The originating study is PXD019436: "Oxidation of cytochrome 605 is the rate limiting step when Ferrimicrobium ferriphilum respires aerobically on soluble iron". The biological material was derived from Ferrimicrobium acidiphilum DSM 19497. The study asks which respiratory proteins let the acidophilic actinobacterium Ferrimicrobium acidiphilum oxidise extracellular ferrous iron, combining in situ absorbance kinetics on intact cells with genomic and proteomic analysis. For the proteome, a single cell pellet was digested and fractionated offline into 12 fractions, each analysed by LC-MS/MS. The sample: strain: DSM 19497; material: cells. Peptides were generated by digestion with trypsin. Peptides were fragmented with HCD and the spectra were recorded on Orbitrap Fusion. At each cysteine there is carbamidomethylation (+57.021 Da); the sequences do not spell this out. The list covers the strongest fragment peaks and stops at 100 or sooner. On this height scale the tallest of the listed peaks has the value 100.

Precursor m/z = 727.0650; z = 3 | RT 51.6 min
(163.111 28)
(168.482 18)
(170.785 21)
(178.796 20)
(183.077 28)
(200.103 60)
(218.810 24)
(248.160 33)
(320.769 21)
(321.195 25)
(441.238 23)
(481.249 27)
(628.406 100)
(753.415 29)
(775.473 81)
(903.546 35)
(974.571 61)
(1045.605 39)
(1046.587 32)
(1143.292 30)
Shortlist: {"AQPTELLSFFAAQFPIAVTK": "probable"}
Calculated monoisotopic mass: 2178.1725 Da; Error: +0.3 ppm; Protein's organism: Ferrimicrobium acidiphilum; Specificity: one end was not made by the enzyme; Residues whose order the peaks leave open: A1-Q2, P3-L7, S8-F10, A12-Q13, P15-V18, T19-K20
Peak assignments:
183.077  b2-NH3
200.103  b2
248.160  y2
441.238  int. PTEL
628.406  y6
753.415  b7
775.473  y7
974.571  y9
1045.605  y10